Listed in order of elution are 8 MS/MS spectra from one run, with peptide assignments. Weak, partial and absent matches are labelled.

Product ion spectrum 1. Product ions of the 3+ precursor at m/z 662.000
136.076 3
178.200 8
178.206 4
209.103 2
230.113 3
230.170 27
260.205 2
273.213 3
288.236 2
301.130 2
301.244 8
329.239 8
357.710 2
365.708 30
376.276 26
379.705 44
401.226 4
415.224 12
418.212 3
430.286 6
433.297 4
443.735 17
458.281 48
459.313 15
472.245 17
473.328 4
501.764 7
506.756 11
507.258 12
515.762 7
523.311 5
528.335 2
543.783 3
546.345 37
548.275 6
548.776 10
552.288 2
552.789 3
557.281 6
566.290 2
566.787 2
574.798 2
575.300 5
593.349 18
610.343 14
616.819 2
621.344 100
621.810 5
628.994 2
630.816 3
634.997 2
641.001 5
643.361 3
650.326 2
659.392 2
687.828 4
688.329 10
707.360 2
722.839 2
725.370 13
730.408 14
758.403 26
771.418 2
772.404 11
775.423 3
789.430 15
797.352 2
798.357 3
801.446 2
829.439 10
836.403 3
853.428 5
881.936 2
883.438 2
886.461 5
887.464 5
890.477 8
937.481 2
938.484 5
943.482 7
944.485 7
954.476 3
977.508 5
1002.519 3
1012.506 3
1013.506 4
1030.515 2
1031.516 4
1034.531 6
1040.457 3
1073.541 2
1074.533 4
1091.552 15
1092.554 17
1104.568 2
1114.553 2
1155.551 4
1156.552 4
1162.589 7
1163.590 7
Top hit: [+229.1629]-VEYHAGGSTQN[+0.9840]SM[+15.9949]K[+229.1629] - very strong
Share of listed intensity explained: 77% | Bond coverage: 13 of 13 | Taxon: Mus musculus | Measured neutral mass: 1982.978 Da | Stretches of unproven order: none
Fragment annotation:
621.34	b3
458.28	b2
379.71	b4 2+
546.35	y3-CH4SO
230.17	intact tag
758.40	b4
376.28	y1
593.35	a3
472.25	b7 2+
1092.55	y9-CH4SO iso1
443.74	b6 2+
459.31	y2-CH4SO
1091.55	y9-CH4SO
789.43	y5-CH4SO
730.41	a4
610.34	y3
725.37	y4
415.22	b5 2+
507.26	b8-H2O 2+ iso1
506.76	b8-H2O 2+
829.44	b5
890.48	y6-CH4SO
329.24	b1
301.24	a1
515.76	b8 2+
1163.59	y10-CH4SO iso1
944.49	b7 iso1
1162.59	y10-CH4SO
943.48	b7
1034.53	y8-CH4SO
557.28	b9-H2O 2+
430.29	a2
977.51	y7-CH4SO
523.31	y2
853.43	y5
887.46	b6 iso1
886.46	b6
1156.55	y9 iso1
1155.55	y9
687.83	b11 2+
136.08	immonium Y
1002.52	a8
836.40	y5-NH3
1012.51	b8-H2O
230.11	int TQ
954.48	y6
418.21	y5-H2O 2+
209.10	int HA
1030.52	b8
566.79	b9 2+ iso1
707.36	y4-H2O
566.29	b9 2+
301.13	int YH
801.45	a5

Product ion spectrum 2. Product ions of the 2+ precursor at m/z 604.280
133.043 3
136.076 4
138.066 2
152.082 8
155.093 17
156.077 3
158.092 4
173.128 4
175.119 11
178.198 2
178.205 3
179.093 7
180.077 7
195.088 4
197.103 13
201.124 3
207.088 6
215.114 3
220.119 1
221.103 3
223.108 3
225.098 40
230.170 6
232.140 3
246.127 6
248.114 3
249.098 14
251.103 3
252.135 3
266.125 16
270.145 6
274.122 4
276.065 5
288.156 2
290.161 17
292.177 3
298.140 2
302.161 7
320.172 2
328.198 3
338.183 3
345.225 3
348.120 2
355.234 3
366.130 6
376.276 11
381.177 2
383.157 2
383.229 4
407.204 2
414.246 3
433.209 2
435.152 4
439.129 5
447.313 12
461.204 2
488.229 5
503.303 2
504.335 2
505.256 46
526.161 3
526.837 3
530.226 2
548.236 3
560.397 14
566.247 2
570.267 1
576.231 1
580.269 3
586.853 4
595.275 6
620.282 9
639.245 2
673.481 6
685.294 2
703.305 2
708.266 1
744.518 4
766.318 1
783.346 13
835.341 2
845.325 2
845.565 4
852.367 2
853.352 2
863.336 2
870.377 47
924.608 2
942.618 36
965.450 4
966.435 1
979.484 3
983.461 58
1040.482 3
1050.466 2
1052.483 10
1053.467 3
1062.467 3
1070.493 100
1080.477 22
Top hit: HSLSYDC[+57.0215]IGR - very strong
Share of listed intensity explained: 61% | Bond coverage: 9 of 9 | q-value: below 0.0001 | Taxon: Mus musculus | Measured neutral mass: 1206.545 Da | Stretches of unproven order: none
Fragment annotation:
1070.49	y9
983.46	y8
870.38	y7
505.26	y4
225.10	b2
783.35	y6
197.10	a2
175.12	y1
1052.48	y9-H2O
620.28	y5
366.13	int SYD
246.13	int C[+57.0215]I-CO
207.09	b2-H2O
270.15	int SLS-H2O
595.28	parent-H2O 2+
276.07	int DC[+57.0215]
488.23	y4-NH3
439.13	int YDC[+57.0215]
965.45	y8-H2O
158.09	y1-NH3
173.13	int SL-CO
136.08	immonium Y
274.12	int C[+57.0215]I
345.23	y3
232.14	y2
526.16	int SYDC[+57.0215]
223.11	int SY-CO
338.18	b3
215.11	y2-NH3
133.04	immonium C(cam)
251.10	int SY
1053.47	y9-NH3
201.12	int SL
328.20	y3-NH3
407.20	b4-H2O
288.16	int SLS
863.34	b7
703.31	b6
685.29	b6-H2O
320.17	b3-H2O
845.33	b7-H2O
852.37	y7-H2O
348.12	int SYD-H2O
853.35	y7-NH3
835.34	a7
966.44	y8-NH3
766.32	y6-NH3
570.27	b5-H2O

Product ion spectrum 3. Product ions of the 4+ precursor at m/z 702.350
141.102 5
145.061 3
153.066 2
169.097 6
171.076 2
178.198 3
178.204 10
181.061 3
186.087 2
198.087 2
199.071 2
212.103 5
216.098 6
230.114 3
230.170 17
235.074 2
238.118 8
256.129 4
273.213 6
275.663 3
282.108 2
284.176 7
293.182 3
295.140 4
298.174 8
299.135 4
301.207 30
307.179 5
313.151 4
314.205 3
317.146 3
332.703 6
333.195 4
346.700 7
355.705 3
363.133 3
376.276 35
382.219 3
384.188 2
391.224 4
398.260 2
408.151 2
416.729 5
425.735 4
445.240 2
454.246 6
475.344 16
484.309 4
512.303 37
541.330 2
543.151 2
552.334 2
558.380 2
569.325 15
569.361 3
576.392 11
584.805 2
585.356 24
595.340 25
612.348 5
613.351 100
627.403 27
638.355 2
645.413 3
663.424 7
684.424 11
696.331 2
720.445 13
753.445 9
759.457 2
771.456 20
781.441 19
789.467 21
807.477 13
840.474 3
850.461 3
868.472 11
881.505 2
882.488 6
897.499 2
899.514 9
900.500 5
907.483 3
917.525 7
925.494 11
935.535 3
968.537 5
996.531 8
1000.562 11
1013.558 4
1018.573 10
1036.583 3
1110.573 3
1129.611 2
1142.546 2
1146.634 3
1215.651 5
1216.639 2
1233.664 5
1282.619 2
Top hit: no confident match
Measured neutral mass: 2805.371 Da

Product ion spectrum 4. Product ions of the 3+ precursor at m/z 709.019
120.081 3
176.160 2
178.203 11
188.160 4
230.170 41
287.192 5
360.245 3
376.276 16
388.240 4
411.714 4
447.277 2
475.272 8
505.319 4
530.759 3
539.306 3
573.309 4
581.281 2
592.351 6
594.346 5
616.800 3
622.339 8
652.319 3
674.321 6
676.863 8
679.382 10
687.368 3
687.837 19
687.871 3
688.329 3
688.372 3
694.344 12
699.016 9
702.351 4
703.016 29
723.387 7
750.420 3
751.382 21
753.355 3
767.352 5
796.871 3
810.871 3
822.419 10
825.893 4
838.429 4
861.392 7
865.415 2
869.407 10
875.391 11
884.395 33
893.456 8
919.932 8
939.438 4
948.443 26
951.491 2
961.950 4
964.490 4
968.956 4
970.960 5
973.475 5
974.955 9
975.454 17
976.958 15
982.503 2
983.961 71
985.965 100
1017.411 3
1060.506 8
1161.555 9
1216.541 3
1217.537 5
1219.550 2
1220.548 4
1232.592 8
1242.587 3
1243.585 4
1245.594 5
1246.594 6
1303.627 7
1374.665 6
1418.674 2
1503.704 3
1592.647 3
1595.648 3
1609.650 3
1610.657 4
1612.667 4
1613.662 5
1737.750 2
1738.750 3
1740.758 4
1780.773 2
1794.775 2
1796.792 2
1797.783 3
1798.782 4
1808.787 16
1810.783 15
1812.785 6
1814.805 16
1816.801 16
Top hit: unassigned
Measured neutral mass: 2124.035 Da

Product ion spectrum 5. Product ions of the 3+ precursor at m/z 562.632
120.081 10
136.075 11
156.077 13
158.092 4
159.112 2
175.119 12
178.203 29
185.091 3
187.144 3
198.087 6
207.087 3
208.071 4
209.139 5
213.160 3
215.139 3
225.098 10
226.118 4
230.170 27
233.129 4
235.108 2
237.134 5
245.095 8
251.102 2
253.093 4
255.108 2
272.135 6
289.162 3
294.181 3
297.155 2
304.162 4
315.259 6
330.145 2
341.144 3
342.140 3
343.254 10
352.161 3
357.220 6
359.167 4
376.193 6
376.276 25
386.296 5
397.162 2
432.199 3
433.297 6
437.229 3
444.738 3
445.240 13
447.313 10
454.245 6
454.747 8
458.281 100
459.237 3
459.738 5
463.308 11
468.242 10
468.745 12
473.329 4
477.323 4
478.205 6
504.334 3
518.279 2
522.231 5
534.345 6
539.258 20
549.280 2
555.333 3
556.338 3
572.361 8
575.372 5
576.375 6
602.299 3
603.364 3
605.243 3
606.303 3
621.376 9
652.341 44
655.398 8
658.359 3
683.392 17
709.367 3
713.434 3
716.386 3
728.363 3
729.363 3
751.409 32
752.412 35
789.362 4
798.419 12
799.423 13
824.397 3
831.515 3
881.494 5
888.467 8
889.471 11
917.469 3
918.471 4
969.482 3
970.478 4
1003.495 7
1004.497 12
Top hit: [+229.1629]-LDPQN[+0.9840]HVLYSNR - very strong
Share of listed intensity explained: 51% | Bond coverage: 11 of 11 | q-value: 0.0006 | Taxon: Mus musculus | Measured neutral mass: 1684.874 Da | Stretches of unproven order: none
Fragment annotation:
458.28	b2
652.34	y5
751.41	y6
230.17	intact tag
539.26	y4
683.39	b4
798.42	b5
175.12	y1
136.08	immonium Y
343.25	b1
225.10	int N[+0.9840]H-CO
468.24	b6 2+
655.40	a4
888.47	y7
1003.50	y8
478.21	int PQN[+0.9840]H
272.14	y2-NH3
376.19	y3
315.26	a1
209.14	int HV-CO
237.13	int HV
522.23	y4-NH3
359.17	y3-NH3
226.12	int PQ
158.09	y1-NH3
253.09	int N[+0.9840]H
918.47	b6-H2O iso1
213.16	int VL
444.74	y7 2+
917.47	b6-H2O
352.16	int N[+0.9840]HV
289.16	y2
555.33	b3
459.24	b6-H2O 2+
341.14	int DPQ
251.10	int YS

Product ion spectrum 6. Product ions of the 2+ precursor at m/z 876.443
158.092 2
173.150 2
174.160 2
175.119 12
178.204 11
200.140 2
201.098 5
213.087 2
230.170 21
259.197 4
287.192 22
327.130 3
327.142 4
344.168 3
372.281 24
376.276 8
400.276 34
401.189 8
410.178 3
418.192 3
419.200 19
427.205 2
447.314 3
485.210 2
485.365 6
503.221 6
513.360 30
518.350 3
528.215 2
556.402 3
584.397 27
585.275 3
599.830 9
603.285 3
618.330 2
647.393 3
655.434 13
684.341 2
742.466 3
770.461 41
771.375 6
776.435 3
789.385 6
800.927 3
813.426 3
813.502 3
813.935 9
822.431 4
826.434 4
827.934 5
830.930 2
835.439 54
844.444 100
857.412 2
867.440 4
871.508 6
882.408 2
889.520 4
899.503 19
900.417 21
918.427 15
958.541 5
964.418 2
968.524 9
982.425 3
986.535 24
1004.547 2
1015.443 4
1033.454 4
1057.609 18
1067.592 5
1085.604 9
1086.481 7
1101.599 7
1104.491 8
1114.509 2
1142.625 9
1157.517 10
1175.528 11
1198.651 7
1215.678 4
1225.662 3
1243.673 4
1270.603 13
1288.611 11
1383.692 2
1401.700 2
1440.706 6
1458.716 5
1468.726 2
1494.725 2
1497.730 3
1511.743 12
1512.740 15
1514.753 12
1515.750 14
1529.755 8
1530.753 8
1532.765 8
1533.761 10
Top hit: [+229.1629]-GILAADESVGTM[+31.9898]GNR - strong
Share of listed intensity explained: 40% | Bond coverage: 12 of 14 | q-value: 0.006 | Taxon: Mus musculus | Measured neutral mass: 1750.871 Da | Stretches of unproven order: M12-N14
Fragment annotation:
770.46	b6
400.28	b2
513.36	b3
584.40	b4
372.28	a2
986.54	b8
287.19	b1
230.17	intact tag
899.50	b7
1057.61	a9
655.43	b5
175.12	y1
1142.63	b10
968.52	b8-H2O
1085.60	b9
485.37	a3
871.51	a7
1067.59	b9-H2O
958.54	a8
1215.68	a11
259.20	a1
1243.67	b11
867.44	parent-H2O 2+
742.47	a6
418.19	y8-H2O 2+
556.40	a4
1225.66	b11-H2O
982.43	y9
158.09	y1-NH3
964.42	y9-H2O

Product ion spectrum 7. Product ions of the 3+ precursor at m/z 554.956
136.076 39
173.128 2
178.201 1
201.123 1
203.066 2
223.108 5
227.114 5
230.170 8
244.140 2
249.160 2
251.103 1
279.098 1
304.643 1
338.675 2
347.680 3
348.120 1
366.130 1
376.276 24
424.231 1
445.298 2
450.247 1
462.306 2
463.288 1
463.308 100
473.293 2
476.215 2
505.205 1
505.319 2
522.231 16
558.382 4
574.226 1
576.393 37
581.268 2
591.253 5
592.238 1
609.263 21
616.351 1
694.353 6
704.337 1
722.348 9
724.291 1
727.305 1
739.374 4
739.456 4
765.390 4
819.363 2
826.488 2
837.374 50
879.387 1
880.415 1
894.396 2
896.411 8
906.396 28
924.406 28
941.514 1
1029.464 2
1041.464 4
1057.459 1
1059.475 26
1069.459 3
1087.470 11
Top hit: SRYDSIDSYLSK[+229.1629] - very strong
Share of listed intensity explained: 91% | Bond coverage: 9 of 11 | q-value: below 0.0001 | Taxon: Mus musculus | Measured neutral mass: 1661.846 Da | Stretches of unproven order: S1-R2, Y3-D4
Fragment annotation:
463.31	y2
837.37	b7
136.08	immonium Y
576.39	y3
906.40	b8-H2O
924.41	b8
1059.48	a9
376.28	y1
609.26	b5
522.23	b4
1087.47	b9
722.35	b6
896.41	a8
230.17	intact tag
694.35	a6
591.25	b5-H2O
223.11	int SY-CO
227.11	b2-NH3
558.38	y3-H2O
739.46	y4
1069.46	b9-H2O
581.27	a5
819.36	b7-H2O
244.14	b2
445.30	y2-H2O
826.49	y5
173.13	int SI-CO
203.07	int DS
704.34	b6-H2O
201.12	int SI
505.21	b4-NH3
941.51	y6
592.24	b5-NH3
251.10	int SY
279.10	int YD
348.12	int YDS-H2O
366.13	int YDS

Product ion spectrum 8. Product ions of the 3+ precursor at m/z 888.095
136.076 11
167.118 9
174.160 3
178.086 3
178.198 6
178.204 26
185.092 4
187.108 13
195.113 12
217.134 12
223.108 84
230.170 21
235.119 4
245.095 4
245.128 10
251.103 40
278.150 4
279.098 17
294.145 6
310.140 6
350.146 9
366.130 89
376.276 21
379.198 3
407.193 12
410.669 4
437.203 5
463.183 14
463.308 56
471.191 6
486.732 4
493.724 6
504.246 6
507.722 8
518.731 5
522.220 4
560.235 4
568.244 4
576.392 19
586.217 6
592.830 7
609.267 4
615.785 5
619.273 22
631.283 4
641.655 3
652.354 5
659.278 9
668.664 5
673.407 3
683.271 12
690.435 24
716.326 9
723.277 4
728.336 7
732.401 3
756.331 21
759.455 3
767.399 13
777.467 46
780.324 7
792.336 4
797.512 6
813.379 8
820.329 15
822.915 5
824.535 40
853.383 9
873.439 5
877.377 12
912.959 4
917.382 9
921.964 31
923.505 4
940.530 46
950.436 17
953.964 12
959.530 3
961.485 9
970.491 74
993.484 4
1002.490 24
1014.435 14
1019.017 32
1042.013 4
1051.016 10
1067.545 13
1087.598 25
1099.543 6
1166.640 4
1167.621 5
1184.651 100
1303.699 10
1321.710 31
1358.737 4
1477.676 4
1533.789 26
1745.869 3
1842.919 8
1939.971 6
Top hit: SYDVPPPPM[+15.9949]EPDHPFYSNISK[+229.1629] - strong
Share of listed intensity explained: 72% | Bond coverage: 16 of 20 | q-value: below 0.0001 | Taxon: Mus musculus | Measured neutral mass: 2661.263 Da | Stretches of unproven order: S1-Y2, P8-E10, P11-D12
Fragment annotation:
1184.65	y8
366.13	b3
223.11	a2
970.49	y15-CH4SO 2+
463.31	y2
777.47	y5
940.53	y6
251.10	b2
1019.02	y16-CH4SO 2+
921.96	y14-CH4SO 2+
1321.71	y9
1533.79	y11
1087.60	y7
1002.49	y15 2+
690.44	y4
230.17	intact tag
376.28	y1
576.39	y3
279.10	int YD
767.40	y11 2+
1067.55	y17-CH4SO 2+
683.27	int PPM[+15.9949]EPD
195.11	int PP
953.96	y14 2+
217.13	int PF-CO
136.08	immonium Y
1051.02	y16 2+
245.13	int PF
1303.70	y9-H2O
350.15	int PDH
167.12	int PP-CO
1842.92	y14-CH4SO
592.83	y8 2+
1939.97	y15-CH4SO
1099.54	y17 2+
471.19	int PPM[+15.9949]E
586.22	int PM[+15.9949]EPD
652.35	y9-H2O 2+
1167.62	y8-NH3
822.92	y12-H2O 2+
245.10	int PM[+15.9949]
1166.64	y8-H2O
235.12	int HP
1042.01	y16-H2O 2+
609.27	int PFYSN
568.24	int PPPM[+15.9949]E
993.48	y15-H2O 2+
723.28	int PM[+15.9949]EPDH
923.51	y6-NH3
673.41	y4-NH3
759.46	y5-H2O
1745.87	y13-CH4SO

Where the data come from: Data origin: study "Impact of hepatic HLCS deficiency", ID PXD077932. Sample origin: Mus musculus. Sample details: run type: fraction series; material: liver; genotype: Hlcs floxed; time: 24 h fasted; tmt mix: eGFP-injected control and iCre-injected Hlcs liver knockout; fraction: 16. Protease for the digest: trypsin. The spectra come from Orbitrap Fusion Lumos, and fragmentation was by HCD.